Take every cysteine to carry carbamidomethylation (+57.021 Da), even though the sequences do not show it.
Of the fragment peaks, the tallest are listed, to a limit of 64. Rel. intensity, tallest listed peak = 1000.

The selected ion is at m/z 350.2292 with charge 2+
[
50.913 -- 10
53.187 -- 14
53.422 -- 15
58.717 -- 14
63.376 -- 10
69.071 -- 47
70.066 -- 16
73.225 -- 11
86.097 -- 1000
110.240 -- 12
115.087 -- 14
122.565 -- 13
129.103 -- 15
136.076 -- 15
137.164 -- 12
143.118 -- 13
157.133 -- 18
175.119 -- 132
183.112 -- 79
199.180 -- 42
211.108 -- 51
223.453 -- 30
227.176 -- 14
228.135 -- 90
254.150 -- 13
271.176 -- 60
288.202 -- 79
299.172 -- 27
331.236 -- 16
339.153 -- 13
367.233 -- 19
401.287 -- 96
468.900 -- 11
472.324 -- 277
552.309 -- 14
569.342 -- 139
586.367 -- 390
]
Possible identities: {"VAGAILR": "probable"}
Modified residues: none
Chemical formula: C31H58N10O8
Error: -0.1 ppm
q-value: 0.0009
From protein: Phenylalanine--tRNA ligase beta subunit (BJF96_g4545, A0A2J8E414)
Annotation:
86.097 immonium L/I
143.118 a2
175.119 y1
199.180 int IL-CO
227.176 int IL
228.135 b3
271.176 y2-NH3
288.202 y2
299.172 b4
401.287 y3
472.324 y4

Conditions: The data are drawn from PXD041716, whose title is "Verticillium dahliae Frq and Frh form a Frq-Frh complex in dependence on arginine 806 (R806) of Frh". The sample derives from Verticillium dahliae JR2. Sample details: strain: JR2; material: mycelium; medium: simulated xylem medium; time: 2 days; extract: GFP pull-down eluate. Proteolytic enzyme: trypsin. Spectra from Q Exactive HF. The peak lists were processed by MaxQuant, which moves fragments of known charge to their 1+ m/z.